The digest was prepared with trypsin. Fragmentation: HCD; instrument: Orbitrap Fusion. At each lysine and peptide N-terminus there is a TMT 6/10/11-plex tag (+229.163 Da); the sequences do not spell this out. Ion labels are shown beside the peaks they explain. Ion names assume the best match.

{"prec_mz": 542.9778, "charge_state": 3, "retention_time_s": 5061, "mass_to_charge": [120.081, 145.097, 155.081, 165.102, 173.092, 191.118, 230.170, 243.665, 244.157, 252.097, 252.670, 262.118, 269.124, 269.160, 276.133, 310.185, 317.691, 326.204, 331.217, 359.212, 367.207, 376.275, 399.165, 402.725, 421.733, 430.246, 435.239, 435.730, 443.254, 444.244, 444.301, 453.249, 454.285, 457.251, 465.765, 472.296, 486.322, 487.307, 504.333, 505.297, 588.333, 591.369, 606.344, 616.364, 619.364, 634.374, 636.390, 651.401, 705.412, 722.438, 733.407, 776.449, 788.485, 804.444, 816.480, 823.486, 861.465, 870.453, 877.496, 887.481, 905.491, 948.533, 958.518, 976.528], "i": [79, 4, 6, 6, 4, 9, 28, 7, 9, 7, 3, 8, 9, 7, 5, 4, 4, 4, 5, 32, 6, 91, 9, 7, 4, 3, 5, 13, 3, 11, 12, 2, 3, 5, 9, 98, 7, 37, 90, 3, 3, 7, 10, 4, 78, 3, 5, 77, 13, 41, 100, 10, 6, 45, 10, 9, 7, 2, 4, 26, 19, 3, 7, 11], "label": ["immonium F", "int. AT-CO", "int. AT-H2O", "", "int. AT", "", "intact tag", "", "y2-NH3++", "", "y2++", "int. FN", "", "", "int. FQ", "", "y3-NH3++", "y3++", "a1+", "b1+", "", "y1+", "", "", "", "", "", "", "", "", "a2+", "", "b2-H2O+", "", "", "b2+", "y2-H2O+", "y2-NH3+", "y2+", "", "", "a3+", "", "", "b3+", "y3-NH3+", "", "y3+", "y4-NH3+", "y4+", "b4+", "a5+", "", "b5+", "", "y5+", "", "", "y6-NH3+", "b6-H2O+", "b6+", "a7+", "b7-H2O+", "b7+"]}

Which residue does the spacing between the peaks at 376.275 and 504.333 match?
The distance between the peaks is 128.058, which fits the residue mass of glutamine (Q), 128.059.

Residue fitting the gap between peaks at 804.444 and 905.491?
Gap 101.047: threonine (T), residue mass 101.048.

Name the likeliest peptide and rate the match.
EIFNATAFQK (confidence 0.99)

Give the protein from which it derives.
Glyoxylate reductase/hydroxypyruvate reductase (CG1236, Q8MR05), residues 258 to 267; number of other genes with the same peptide: 1.

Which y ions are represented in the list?
y1, y2, y3, y4 and y5.

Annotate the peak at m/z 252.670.
The peak at m/z 252.670 is the ion y2++, which here means the last 2 residues (QK), charge 2+.